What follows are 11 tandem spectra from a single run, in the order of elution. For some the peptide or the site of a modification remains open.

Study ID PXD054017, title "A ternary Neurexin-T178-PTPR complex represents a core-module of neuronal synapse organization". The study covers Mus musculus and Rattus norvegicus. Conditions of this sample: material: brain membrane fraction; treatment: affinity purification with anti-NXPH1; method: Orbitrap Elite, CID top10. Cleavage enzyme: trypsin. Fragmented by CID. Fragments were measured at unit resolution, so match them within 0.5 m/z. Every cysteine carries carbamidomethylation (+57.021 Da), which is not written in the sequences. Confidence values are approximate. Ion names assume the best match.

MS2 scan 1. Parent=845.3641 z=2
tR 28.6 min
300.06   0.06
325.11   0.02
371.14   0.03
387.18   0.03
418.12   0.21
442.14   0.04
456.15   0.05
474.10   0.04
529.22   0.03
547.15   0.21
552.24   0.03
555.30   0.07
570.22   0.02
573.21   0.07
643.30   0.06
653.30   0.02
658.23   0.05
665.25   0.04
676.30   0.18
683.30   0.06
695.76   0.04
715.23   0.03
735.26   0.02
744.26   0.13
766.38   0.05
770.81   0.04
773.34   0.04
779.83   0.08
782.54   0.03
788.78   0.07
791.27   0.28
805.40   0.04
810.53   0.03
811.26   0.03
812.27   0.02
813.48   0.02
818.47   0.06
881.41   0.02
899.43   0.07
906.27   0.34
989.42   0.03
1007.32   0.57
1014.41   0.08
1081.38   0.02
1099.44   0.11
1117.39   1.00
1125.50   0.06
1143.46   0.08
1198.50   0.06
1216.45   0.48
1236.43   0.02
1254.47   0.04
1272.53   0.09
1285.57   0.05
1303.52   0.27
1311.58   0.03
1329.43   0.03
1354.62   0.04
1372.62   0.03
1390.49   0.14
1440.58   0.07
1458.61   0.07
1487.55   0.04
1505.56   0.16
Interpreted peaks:
- 1117.39: y(10)
- 1216.45: y(11)
- 906.27: y(8)
- 791.27: y(7)
- 1303.52: y(12)
- 547.15: y(5)
- 418.12: y(4)
- 676.30: y(6)
- 1505.56: y(14)
- 1390.49: y(13)
- 744.26: y(14)-H2O^2+
- 1099.44: y(10)-H2O
- 1272.53: b(12)
- 779.83: y(15)-H2O^2+
- 1014.41: b(10)
- 1143.46: b(11)
- 573.21: b(6)
- 1440.58: b(14)-H2O
- 1458.61: b(14)
- 899.43: b(9)
- 555.30: b(6)-H2O
- 788.78: y(15)^2+
- 300.06: b(3)
- 1198.50: y(11)-H2O
- 1125.50: b(11)-H2O
- 683.30: b(7)-H2O
- 766.38: b(8)-H2O
- 1285.57: y(12)-H2O
- 456.15: b(5)-H2O
- 658.23: y(6)-H2O
- 695.76: y(13)^2+
- 1254.47: b(12)-H2O
- 474.10: b(5)
- 773.34: y(7)-H2O
- 989.42: y(9)
- 387.18: b(4)
- 1372.62: y(13)-H2O
- 529.22: y(5)-H2O
- 1329.43: b(13)
- 1311.58: b(13)-H2O
- 881.41: b(9)-H2O
Candidate peptides:
1. IADSSVQT(-h2o)DDEEGEGR (0.30)
2. anything else (0.70)

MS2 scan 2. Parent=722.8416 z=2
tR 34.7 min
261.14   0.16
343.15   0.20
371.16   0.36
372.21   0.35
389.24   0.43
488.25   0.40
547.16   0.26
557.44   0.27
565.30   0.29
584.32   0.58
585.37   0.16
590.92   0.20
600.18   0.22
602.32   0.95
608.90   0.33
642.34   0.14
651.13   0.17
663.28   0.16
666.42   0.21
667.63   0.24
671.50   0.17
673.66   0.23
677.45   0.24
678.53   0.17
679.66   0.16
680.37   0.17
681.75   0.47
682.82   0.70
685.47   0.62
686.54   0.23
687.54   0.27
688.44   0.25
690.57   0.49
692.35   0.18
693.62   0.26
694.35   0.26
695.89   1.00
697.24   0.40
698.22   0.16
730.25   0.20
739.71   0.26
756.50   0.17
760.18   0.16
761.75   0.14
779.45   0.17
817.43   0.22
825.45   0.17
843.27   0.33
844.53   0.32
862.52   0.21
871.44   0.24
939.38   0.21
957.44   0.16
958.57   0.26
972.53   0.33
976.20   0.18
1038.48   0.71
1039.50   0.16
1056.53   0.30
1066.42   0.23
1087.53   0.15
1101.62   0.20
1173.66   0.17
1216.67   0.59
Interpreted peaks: -
Candidate peptides: no confident match

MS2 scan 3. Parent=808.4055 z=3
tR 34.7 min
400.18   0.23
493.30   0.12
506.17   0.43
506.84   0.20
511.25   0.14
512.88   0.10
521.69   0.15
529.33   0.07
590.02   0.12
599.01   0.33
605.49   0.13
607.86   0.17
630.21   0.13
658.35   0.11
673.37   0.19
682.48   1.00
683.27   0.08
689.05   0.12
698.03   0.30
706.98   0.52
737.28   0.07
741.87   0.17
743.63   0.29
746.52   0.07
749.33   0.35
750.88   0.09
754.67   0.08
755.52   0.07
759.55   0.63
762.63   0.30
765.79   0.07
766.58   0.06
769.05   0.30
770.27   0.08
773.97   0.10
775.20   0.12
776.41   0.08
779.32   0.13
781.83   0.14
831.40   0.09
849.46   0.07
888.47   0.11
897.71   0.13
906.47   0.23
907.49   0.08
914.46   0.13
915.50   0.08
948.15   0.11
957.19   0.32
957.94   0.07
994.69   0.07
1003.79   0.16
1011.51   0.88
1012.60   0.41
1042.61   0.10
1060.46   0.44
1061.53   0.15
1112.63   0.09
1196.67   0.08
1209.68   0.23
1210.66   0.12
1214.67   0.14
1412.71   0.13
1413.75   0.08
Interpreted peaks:
- 682.48: y(14)^2+
- 1011.51: y(10)
- 759.55: y(16)^2+
- 706.98: b(16)^2+
- 1060.46: b(12)
- 599.01: b(20)^3+ or b(14)-H2O^2+
- 957.19: y(21)^2+
- 698.03: b(16)-H2O^2+
- 762.63: b(8)
- 906.47: b(10)
- 1209.68: y(12)
- 400.18: y(4)
- 741.87: y(24)^3+
- 607.86: b(14)^2+
- 1061.53: b(12) iso1
- 1214.67: b(14)
- 511.25: b(5)
- 1412.71: b(16)
- 914.46: y(9)
- 630.21: y(6)
- 605.49: y(12)^2+
- 897.71: b(20)^2+
- 493.30: b(5)-H2O
- 1210.66: y(12) iso1
- 948.15: b(21)^2+ or y(21)-H2O^2+
- 888.47: b(10)-H2O or b(20)-H2O^2+
- 1042.61: b(12)-H2O
- 831.40: y(18)^2+ or b(9)-H2O
- 1112.63: y(11)
- 907.49: b(10) iso1
- 1413.75: b(16) iso1
- 915.50: y(9) iso1
- 765.79: y(25)^3+
- 746.52: b(17)-H2O^2+
- 994.69: y(10)-NH3
- 849.46: b(9)
- 529.33: y(5)
Candidate peptides:
1. EAGPRPPGSGPGPGPTPGAK(fo)TEPGAR (0.75)
2. EAGPRPPGSGPGPGPTPGAKT(fo)EPGAR (0.10)
3. anything else (0.15)
Localization is not certain.

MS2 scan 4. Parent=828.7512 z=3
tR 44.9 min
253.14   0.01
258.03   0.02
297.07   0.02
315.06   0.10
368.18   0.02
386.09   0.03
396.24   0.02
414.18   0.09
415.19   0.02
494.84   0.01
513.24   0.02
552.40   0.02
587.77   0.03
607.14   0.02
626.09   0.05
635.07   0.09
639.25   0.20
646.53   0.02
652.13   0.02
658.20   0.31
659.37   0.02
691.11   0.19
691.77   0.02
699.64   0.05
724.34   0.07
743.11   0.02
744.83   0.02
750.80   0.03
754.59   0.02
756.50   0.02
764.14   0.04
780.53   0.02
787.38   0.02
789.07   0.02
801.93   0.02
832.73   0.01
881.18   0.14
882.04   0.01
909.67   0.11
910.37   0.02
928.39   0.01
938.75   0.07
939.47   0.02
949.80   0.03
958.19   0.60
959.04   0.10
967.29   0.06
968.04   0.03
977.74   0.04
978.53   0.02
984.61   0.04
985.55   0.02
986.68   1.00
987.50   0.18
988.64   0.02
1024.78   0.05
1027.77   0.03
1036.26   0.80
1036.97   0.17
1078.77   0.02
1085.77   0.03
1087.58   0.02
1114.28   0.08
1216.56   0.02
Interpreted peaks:
- 986.68: y(18)^2+
- 1036.26: y(19)^2+
- 958.19: y(17)^2+
- 658.20: y(18)^3+
- 639.25: y(17)^3+ or a(7)
- 691.11: y(19)^3+ or y(12)-NH3^2+
- 881.18: y(15)^2+ or b(16)^2+
- 909.67: y(16)^2+
- 315.06: b(3)
- 414.18: b(4)
- 635.07: y(11)^2+
- 1114.28: y(21)^2+
- 764.14: y(13)^2+
- 1085.77: y(20)^2+
- 750.80: b(14)^2+
- 297.07: b(3)-H2O
- 1078.77: b(20)^2+
- 258.03: b(2)
- 1216.56: b(12)
- 415.19: b(4) iso1
Candidate peptides:
1. (fo)-TQGVVGPGPHEEQRPYPQGLPGR (0.85)
2. anything else (0.15)

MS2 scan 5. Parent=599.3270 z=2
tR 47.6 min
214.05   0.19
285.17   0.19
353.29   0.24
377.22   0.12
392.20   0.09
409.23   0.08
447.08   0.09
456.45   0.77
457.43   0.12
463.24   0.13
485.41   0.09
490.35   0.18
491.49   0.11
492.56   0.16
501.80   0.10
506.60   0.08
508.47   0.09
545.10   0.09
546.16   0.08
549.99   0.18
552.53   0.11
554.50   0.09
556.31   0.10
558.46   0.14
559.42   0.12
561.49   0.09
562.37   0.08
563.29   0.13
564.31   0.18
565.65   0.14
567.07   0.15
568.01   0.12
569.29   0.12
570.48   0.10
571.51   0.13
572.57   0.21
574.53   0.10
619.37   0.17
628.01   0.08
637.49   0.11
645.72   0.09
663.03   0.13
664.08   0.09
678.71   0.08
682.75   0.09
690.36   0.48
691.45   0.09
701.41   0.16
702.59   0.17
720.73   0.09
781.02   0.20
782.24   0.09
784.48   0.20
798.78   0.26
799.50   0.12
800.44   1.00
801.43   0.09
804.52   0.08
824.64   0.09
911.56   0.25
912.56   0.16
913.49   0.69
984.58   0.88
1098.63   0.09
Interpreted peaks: -
Candidate peptides: unknown

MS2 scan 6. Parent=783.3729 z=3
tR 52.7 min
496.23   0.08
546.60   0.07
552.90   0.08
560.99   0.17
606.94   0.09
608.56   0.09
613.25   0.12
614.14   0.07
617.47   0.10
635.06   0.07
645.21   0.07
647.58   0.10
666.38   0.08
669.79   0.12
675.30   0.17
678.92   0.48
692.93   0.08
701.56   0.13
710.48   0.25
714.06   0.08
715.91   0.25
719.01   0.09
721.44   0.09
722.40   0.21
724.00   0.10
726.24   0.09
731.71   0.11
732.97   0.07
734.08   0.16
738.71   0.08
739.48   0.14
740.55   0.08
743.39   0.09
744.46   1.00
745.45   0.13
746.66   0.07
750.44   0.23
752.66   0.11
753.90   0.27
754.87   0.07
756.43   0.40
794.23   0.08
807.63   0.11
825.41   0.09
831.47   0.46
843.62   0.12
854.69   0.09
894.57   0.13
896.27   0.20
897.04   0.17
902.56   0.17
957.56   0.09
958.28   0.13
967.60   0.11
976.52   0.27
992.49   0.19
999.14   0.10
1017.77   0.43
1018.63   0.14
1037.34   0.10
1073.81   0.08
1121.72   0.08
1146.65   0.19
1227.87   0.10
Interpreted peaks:
- 744.46: y(6)
- 678.92: y(12)^2+
- 831.47: y(7)
- 976.52: y(18)^2+
- 710.48: b(14)-H3PO4^2+
- 722.40: y(13)^2+
- 1146.65: y(10)
- 992.49: b(9)
- 902.56: y(8)
- 745.45: y(6) iso1
- 894.57: b(9)-H3PO4
- 724.00: b(13)^2+
- 617.47: b(12)-H3PO4^2+
- 552.90: b(11)-H3PO4^2+
- 666.38: b(12)^2+
Candidate peptides:
1. S(ph)KTPPSNLSPIEDASPTEELR (0.45)
2. SKT(ph)PPSNLSPIEDASPTEELR (0.40)
3. SKTPPS(ph)NLSPIEDASPTEELR (0.10)
Localization is not certain.

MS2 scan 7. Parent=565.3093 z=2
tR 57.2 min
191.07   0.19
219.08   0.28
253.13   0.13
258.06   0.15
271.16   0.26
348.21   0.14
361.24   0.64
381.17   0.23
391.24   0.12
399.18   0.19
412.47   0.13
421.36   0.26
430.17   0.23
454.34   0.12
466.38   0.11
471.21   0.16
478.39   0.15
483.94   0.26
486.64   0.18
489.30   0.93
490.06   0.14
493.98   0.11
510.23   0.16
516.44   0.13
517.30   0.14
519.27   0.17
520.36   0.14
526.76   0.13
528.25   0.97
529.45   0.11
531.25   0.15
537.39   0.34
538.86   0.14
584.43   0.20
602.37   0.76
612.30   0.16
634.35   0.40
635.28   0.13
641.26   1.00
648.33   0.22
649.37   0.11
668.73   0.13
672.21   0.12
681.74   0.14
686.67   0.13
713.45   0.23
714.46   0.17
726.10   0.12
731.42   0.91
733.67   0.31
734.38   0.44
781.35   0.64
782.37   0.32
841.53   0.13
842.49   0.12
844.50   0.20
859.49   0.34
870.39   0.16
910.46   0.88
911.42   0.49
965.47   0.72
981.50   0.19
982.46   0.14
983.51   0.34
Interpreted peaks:
- 641.26: b(5)
- 528.25: b(4)
- 489.30: y(4)
- 731.42: y(6)
- 602.37: y(5)
- 965.47: b(8)-H2O
- 361.24: y(3)
- 983.51: b(8)
- 859.49: y(7)
- 271.16: b(2)
- 713.45: y(6)-H2O
- 381.17: b(3)-H2O
- 399.18: b(3)
- 510.23: b(4)-H2O
- 870.39: b(7)
- 253.13: b(2)-H2O
Candidate peptides:
1. (fo)-ELQELQTIK (0.85)
2. anything else (0.15)

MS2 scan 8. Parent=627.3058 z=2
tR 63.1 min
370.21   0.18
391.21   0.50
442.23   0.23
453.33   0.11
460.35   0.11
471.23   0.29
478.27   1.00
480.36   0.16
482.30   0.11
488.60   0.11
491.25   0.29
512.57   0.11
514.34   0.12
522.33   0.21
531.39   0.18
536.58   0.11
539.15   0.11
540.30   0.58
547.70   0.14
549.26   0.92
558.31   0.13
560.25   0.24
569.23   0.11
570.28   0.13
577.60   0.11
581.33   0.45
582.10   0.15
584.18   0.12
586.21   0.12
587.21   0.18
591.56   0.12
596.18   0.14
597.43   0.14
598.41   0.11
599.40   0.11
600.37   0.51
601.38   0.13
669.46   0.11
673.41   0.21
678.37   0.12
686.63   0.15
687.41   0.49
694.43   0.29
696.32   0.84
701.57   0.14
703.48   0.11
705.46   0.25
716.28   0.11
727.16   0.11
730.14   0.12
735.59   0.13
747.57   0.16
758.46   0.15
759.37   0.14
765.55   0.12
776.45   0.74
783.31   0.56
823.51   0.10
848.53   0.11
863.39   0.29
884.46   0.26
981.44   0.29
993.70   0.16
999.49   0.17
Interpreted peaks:
- 478.27: y(4)
- 549.26: y(5)
- 696.32: y(6)
- 776.45: b(7)
- 540.30: b(5)-H2O
- 783.31: y(7)
- 391.21: y(3)
- 687.41: b(6)-H2O
- 471.23: b(4)
- 863.39: b(8)
- 981.44: y(9)-H2O
- 884.46: y(8)
- 370.21: b(3)
- 999.49: y(9)
- 558.31: b(5)
- 678.37: y(6)-H2O
- 453.33: b(4)-H2O
Candidate peptides:
1. (fo)-LLDTSFASSER (0.90)

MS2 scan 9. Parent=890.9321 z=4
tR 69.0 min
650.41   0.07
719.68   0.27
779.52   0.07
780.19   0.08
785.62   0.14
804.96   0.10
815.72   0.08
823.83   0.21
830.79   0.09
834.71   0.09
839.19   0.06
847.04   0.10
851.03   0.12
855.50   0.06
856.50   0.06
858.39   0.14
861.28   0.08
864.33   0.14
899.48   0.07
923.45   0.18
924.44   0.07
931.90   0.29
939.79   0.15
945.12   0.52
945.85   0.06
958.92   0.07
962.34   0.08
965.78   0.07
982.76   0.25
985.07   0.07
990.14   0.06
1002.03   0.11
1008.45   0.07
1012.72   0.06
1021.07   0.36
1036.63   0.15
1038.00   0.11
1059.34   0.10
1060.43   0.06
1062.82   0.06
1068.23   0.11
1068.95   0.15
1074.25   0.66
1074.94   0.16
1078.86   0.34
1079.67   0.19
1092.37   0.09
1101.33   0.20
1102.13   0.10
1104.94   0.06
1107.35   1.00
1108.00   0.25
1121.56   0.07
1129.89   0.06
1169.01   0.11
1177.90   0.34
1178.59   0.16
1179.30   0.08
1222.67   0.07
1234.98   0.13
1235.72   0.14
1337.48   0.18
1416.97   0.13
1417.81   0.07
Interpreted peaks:
- 1107.35: y(27)^3+
- 1074.25: y(26)^3+
- 945.12: y(23)^3+
- 1177.90: y(19)^2+
- 1078.86: y(17)^2+
- 719.68: y(17)^3+
- 982.76: y(24)^3+
- 923.45: y(7)
- 1178.59: a(10)
- 1036.63: y(8)
- 785.62: y(19)^3+
- 1234.98: y(20)^2+
- 1416.97: y(23)^2+
- 1092.37: b(9)
- 1222.67: y(9)
- 924.44: y(7) iso1
- 650.41: y(5)
- 855.50: y(13)^2+
Candidate peptides:
1. LQVCNLCGFNPTPHLVEKTEWLCLNCQTK with an M+1 precursor (0.98)

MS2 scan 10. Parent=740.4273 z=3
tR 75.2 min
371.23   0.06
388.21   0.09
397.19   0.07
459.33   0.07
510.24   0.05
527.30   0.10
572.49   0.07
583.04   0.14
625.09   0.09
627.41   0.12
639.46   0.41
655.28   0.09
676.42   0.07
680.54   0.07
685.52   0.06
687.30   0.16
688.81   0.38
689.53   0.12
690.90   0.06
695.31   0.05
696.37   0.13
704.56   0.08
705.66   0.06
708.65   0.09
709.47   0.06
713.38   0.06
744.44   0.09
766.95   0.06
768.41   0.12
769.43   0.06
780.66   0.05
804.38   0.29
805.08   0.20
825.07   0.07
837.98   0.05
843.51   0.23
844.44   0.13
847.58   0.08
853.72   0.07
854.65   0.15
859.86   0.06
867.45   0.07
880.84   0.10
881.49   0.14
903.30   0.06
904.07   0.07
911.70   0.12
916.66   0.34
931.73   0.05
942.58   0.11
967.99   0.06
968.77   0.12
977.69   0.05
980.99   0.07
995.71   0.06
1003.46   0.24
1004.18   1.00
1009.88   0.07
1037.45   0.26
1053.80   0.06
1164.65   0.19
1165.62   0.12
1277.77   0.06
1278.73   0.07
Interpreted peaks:
- 639.46: b(12)^2+
- 688.81: b(13)^2+
- 916.66: b(18)^2+
- 1037.45: b(20)^2+
- 843.51: y(8)
- 1164.65: b(11)
- 687.30: y(6)
- 881.49: b(17)^2+
- 583.04: b(11)^2+
- 844.44: y(8) iso1
- 627.41: a(6)
- 1165.62: b(11) iso1
- 768.41: b(7)
- 942.58: y(9)
- 527.30: b(5)
- 655.28: b(6)
- 744.44: y(7)
- 388.21: y(3)
- 397.19: b(4)-NH3
- 459.33: y(4)
- 572.49: y(5)
- 371.23: y(3)-NH3
- 766.95: b(15)^2+
- 769.43: b(7) iso1
- 1277.77: b(12)
- 510.24: b(5)-NH3
- 837.98: y(16)-H2O^2+
Candidate peptides:
1. N(deam)GQLIQLPVAEIVVGDIAQIK (0.85)
2. NGQ(deam)LIQLPVAEIVVGDIAQIK (0.15)
Localization is not certain.

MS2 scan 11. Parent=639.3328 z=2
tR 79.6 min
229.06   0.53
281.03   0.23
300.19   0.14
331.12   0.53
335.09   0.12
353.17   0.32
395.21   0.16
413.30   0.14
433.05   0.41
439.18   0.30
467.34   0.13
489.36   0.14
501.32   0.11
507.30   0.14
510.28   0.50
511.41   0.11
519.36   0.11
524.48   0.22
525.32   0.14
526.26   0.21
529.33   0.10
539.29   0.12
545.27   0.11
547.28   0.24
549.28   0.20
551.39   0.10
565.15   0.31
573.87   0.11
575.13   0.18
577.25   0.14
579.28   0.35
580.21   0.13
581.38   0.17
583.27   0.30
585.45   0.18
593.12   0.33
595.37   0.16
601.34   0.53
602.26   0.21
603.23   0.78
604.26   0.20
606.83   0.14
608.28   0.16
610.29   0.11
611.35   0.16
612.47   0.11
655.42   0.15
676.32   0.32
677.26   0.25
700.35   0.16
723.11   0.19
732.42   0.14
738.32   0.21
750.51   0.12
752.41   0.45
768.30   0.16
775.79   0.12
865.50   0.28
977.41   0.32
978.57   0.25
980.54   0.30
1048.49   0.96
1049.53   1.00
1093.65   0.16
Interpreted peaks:
- 510.28: y(4)
- 752.41: y(6)
- 439.18: y(3)
- 980.54: y(8)
- 547.28: y(9)^2+
- 526.26: b(5)
- 768.30: b(7)
- 1093.65: y(9)
- 395.21: b(4)
- 655.42: b(6)
- 750.51: b(7)-H2O
- 511.41: y(4) iso1
Candidate peptides:
1. LALD(-h2o)MEIATYR (0.60)
2. LALDME(-h2o)IATYR (0.10)
3. anything else (0.30)
Localization is not certain.